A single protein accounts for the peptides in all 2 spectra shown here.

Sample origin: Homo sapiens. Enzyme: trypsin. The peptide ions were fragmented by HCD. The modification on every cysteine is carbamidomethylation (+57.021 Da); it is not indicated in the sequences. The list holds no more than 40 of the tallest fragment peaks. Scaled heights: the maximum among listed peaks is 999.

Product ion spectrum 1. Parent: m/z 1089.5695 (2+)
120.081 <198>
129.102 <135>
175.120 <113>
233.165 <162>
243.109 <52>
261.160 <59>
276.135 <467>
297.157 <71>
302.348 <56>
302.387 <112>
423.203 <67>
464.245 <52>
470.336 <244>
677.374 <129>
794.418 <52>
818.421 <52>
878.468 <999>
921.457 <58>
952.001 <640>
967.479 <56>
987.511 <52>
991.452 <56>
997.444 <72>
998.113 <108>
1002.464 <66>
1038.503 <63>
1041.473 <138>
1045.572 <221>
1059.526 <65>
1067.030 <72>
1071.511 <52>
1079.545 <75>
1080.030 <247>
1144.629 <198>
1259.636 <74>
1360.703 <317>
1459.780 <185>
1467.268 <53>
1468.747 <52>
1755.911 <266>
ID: FQFPAQVTDVSENAKDLIR, probability 90%
Identified fragments: 120.081 immonium F; 175.120 y(1); 276.135 b(2); 297.157 int. PAQ; 423.203 b(3); 794.418 y(14)++; 818.421 b(7); 878.468 y(16)++; 952.001 y(17)++; 1045.572 y(9); 1144.629 y(10); 1259.636 y(11); 1360.703 y(12); 1459.780 y(13); 1755.911 y(16)

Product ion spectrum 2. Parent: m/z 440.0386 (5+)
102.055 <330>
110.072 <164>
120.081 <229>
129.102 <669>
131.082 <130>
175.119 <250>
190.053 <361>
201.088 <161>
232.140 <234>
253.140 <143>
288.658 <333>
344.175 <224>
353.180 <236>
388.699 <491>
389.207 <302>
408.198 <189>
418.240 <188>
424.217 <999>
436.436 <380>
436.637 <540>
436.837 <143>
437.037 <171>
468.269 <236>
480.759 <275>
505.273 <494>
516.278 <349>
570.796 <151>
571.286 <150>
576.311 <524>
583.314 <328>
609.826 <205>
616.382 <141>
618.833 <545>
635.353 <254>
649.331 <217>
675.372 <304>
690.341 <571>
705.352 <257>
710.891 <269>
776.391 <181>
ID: AKKELEVHTEALAAEASKDR, probability 99%
Identified fragments: 102.055 immonium E; 110.072 immonium H; 175.119 y(1); 201.088 int. EA; 253.140 y(4)++; 288.658 y(5)++; 344.175 y(6)-H2O++; 353.180 y(6)++; 388.699 y(7)++; 389.207 b(10)+++; 418.240 y(3); 424.217 y(8)++; 436.436 parent-H2O^5; 436.637 parent-NH3^5; 436.837 parent-NH3^5 13C; 437.037 parent-NH3^5 13C2; 468.269 b(8)++; 480.759 y(9)++; 505.273 y(4); 516.278 y(10)++; 576.311 y(5); 583.314 b(10)++; 609.826 b(11)-H2O++; 618.833 b(11)++; 675.372 b(12)++; 705.352 y(6); 710.891 b(13)++; 776.391 y(7)

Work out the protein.
Serine/threonine-protein kinase MRCK alpha (CDC42BPA, Q5VT25).